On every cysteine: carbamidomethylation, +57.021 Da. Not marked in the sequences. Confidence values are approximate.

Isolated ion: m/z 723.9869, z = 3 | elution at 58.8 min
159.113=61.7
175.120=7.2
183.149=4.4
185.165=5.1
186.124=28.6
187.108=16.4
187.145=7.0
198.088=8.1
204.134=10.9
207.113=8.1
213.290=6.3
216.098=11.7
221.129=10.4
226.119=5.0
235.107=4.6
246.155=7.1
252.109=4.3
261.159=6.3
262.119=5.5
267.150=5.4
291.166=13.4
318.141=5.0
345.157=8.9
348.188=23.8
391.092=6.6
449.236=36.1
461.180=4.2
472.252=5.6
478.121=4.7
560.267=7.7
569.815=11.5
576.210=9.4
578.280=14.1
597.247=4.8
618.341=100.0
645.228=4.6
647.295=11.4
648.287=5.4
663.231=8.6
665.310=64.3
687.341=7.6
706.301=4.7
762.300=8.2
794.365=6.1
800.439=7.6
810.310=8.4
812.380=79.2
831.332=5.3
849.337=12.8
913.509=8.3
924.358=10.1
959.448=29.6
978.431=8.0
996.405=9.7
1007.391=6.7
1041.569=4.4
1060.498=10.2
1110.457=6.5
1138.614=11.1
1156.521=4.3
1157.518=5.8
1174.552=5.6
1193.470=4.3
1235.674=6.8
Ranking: {"SVGKCDDSFNTFFSETGSGK": 0.99}
Modified residues: only the fixed ones
Formula: C92H136N24O35S
Precursor error: +3.1 ppm
Explained intensity: 64%
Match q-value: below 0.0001
Protein: Tubulin alpha chain (DPMN_058801, A0A9D4C2S2)
Location: 41-60
Taxon: Dreissena polymorpha
Precursor neutral mass: 2168.939 Da
Residues whose order the peaks leave open: S1-V2, G3-D7, G19-K20
Identified fragments: {"y8": 812.38, "y7": 665.31, "a2": 159.11, "y5": 449.24, "y9": 959.45, "y2-18": 186.12, "y4": 348.19, "b2": 187.11, "y6": 578.28, "y3": 291.17, "b8": 849.34, "internal-NT": 216.10, "y7-18": 647.30, "y2": 204.13, "y10": 1060.50, "b9": 996.41, "b7": 762.30, "internal-NT-18": 198.09, "internal-SF-28": 207.11, "y6-18": 560.27, "internal-CDD": 391.09, "b10": 1110.46, "y8-18": 794.37, "y11-17": 1157.52, "y11": 1174.55, "internal-FN": 262.12, "y7-17": 648.29, "b8-18": 831.33, "b3-18": 226.12, "b11-18^2": 597.25, "internal-CDDS": 478.12, "internal-SF": 235.11, "y11-18": 1156.52, "internal-GKCD": 461.18}

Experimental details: Material from Dreissena polymorpha was analysed. Digested with trypsin. The mass spectrometer was Q Exactive.